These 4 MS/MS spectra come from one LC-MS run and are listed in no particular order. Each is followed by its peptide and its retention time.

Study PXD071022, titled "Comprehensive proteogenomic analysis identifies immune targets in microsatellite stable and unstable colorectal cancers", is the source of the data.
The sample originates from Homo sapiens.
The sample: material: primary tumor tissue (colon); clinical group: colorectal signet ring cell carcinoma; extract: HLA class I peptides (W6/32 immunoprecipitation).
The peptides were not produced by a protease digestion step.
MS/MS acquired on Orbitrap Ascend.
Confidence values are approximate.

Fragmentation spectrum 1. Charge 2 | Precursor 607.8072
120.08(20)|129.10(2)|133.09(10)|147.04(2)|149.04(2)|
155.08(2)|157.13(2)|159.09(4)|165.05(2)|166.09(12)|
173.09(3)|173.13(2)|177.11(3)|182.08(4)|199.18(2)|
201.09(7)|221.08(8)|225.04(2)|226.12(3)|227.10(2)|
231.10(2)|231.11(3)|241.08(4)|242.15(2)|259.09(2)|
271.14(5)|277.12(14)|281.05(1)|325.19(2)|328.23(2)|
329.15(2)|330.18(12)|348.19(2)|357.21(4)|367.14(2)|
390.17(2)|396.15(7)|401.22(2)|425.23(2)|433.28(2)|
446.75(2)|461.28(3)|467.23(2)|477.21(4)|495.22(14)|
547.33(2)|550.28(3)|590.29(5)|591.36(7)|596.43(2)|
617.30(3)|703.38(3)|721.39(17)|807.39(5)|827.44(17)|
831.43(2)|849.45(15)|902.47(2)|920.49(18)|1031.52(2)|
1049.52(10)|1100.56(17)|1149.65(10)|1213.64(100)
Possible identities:
  EEHVIIQAEF, 0.99
Annotated peaks: 166.09: y1+, 259.09: b2+, 396.15: b3+, 495.22: b4+, 721.39: b6+, 849.45: b7+, 425.23: b7++, 920.49: b8+, 1049.52: b9+, 277.12: y2-H2O+, 241.08: b2-H2O+, 477.21: b4-H2O+, 590.29: b5-H2O+, 703.38: b6-H2O+, 831.43: b7-H2O+, 902.47: b8-H2O+, 1031.52: b9-H2O+, 231.10: a2+, 467.23: a4+, 329.15: internal QAE, 120.08: Imm-F
tR = 80.6 min

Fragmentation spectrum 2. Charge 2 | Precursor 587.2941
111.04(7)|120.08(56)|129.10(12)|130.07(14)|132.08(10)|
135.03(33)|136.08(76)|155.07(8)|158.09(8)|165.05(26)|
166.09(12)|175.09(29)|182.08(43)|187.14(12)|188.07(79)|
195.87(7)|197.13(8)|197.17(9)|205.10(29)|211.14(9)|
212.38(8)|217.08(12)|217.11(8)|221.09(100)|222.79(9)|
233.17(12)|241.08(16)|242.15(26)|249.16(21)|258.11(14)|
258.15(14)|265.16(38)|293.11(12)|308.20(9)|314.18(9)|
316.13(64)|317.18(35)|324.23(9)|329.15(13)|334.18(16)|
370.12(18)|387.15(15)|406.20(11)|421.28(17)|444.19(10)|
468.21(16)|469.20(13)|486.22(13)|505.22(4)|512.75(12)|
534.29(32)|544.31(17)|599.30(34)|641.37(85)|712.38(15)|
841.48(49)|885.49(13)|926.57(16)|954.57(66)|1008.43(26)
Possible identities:
  QEEVLIQEW, 0.99
Annotated peaks: 205.10: y1+, 258.11: b2+, 387.15: b3+, 486.22: b4+, 599.30: b5+, 712.38: b6+, 316.13: y2-H2O+, 444.19: y3-H2O+, 241.08: b2-NH3+, 370.12: b3-NH3+, 468.21: b4-H2O+, 469.20: b4-NH3+
tR = 101.1 min

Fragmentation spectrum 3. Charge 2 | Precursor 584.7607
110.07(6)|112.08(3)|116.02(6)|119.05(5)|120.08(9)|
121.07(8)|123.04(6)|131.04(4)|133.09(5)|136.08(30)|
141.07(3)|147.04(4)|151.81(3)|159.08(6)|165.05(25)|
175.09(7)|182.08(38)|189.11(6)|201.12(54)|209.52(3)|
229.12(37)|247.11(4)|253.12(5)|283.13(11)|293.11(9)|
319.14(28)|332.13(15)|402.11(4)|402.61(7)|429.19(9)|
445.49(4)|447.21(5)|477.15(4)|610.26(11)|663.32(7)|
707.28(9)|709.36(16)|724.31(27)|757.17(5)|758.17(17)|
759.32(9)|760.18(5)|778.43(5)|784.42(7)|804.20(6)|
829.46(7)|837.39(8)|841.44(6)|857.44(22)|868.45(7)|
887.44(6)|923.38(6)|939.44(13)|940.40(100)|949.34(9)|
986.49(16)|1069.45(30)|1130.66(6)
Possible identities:
  VECLNYQHY, 0.99
Annotated peaks: 182.08: y1+, 319.14: y2+, 610.26: y4+, 724.31: y5+, 837.39: y6+, 940.40: y7+, 1069.45: y8+, 229.12: b2+, 332.13: b3+, 429.19: y3-H2O+, 707.28: y5-NH3+, 923.38: y7-NH3+, 201.12: a2+, 110.07: Imm-H, 136.08: Imm-Y
tR = 59.1 min

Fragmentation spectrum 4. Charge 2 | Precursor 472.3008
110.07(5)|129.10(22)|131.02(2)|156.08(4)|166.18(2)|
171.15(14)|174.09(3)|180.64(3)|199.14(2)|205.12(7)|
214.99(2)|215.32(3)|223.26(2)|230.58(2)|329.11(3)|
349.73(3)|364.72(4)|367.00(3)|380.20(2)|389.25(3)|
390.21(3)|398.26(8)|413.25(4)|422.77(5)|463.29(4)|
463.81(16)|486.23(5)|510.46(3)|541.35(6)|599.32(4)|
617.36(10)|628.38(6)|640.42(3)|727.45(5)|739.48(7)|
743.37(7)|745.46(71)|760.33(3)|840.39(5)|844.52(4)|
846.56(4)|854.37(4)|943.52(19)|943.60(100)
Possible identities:
  VVKGKQVSV, 0.99
Annotated peaks: 205.12: y2+, 617.36: y6+, 745.46: y7+, 844.52: y8+, 422.77: y8++, 199.14: b2+, 640.42: b6+, 739.48: b7+, 727.45: y7-H2O+, 364.72: y7-NH3++, 171.15: a2+, 463.29: prec-H2O++, 943.60: prec+, 413.25: internal GKQV
tR = 18.5 min